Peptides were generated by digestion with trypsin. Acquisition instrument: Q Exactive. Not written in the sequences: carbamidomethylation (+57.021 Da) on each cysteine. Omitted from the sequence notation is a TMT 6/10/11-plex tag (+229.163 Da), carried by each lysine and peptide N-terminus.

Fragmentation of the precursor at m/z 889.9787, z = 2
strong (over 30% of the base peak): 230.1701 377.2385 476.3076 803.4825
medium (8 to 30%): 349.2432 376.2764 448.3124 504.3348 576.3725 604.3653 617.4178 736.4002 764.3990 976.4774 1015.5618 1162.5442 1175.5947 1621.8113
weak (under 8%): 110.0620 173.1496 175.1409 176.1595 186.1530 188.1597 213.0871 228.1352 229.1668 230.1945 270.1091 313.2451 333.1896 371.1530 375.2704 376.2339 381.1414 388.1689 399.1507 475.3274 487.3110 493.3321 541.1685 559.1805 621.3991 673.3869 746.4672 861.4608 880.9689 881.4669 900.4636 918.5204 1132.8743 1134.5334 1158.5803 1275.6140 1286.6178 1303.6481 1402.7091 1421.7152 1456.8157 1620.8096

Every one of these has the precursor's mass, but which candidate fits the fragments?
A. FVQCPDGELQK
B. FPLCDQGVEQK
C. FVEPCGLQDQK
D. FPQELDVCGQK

The peptide is FVQCPDGELQK (A).

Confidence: secure, 99%
Peak identities: whole tag (230.1701), b1 (377.2385), b2 (476.3076), y5 (803.4825), y1 (376.2764), b3 (604.3653), a1 (349.2432), y7 (1015.5618), a4 (736.4002), y3 (617.4178), b4 (764.3990), a2 (448.3124), y2 (504.3348), b6 (976.4774), b8 (1162.5442), y8 (1175.5947), a3 (576.3725), internal PDGE (399.1507), y9-NH3 (1286.6178), y10 (1402.7091), y9 (1303.6481), p-NH3^2 (881.4669), internal VQ (228.1352), y2-NH3 (487.3110), y6 (918.5204), b9 (1275.6140), y4 (746.4672), p-H2O^2 (880.9689), y8-NH3 (1158.5803), internal PDG (270.1091), internal PD (213.0871)